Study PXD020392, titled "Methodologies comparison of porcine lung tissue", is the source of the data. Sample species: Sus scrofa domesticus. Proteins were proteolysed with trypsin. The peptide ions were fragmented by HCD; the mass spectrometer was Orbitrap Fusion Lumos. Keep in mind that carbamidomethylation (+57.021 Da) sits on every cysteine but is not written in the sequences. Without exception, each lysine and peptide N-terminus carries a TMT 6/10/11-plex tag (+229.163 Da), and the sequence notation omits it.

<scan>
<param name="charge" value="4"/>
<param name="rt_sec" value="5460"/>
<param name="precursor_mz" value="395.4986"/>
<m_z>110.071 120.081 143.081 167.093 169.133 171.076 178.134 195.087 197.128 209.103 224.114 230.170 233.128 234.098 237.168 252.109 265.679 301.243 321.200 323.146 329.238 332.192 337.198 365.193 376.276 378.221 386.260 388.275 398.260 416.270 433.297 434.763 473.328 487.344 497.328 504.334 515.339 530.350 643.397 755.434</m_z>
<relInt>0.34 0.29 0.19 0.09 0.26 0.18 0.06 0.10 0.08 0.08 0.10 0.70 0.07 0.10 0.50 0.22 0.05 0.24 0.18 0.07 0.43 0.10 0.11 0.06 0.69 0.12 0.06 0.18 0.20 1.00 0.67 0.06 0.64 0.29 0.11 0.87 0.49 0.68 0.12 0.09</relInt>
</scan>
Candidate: VSVPVIGGHAGK
Estimated confidence: very high, 99%
Mods: only the fixed ones; Molecular formula: C66[13C]8H125N17[15N]2O18; Calculated mass: 1577.9659 Da; Precursor error: -0.4 ppm; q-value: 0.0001
Assignments: 416.270 (b2), 504.334 (y3), 230.170 (cleaved tag), 376.276 (y1), 433.297 (y2), 515.339 (b3), 329.238 (b1), 110.071 (immonium H), 487.344 (a3), 169.133 (VP-CO internal), 301.243 (a1), 252.109 (GGH internal), 398.260 (b2-H2O), 321.200 (y4(2+)), 388.275 (a2), 378.221 (y6(2+)), 497.328 (b3-H2O), 195.087 (GH internal), 755.434 (y6), 167.093 (GH-CO internal), 197.128 (VP internal), 209.103 (HA internal), 323.146 (GGHA internal), 365.193 (IGGH internal), 434.763 (y7(2+))